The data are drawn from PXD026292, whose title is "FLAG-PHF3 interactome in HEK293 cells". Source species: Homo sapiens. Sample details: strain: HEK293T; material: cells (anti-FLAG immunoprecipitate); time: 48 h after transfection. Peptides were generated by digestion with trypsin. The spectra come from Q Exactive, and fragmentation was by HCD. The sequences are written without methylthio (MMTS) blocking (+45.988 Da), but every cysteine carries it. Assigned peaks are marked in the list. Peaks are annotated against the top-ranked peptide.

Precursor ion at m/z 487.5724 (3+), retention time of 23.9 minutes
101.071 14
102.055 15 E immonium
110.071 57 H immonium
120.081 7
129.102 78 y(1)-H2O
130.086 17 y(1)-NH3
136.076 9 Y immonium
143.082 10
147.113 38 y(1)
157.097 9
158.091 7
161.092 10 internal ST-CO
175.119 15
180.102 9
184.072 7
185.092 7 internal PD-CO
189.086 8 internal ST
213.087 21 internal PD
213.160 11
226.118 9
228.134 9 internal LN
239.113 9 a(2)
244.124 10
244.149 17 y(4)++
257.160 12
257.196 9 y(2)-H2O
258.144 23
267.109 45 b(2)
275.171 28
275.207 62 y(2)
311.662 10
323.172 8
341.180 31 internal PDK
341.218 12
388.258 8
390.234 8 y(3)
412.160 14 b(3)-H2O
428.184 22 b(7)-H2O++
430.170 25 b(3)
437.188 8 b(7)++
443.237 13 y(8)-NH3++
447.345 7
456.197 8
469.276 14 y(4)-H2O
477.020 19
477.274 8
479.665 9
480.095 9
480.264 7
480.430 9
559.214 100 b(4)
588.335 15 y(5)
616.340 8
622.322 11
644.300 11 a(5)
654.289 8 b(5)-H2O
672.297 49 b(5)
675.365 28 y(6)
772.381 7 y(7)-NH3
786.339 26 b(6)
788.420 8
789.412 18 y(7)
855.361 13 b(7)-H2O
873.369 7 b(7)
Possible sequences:
  HEYELNSTPDKK: 99%
Mods: none
Monoisotopic mass: 1459.6943 Da
Precursor error: +0.7 ppm
Matched intensity: 72%
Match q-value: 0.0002
Source protein: Protein TASOR (TASOR, Q9UK61)
Protein positions: 812-823
Taxon: Homo sapiens
Order not shown by the fragments: H1-E2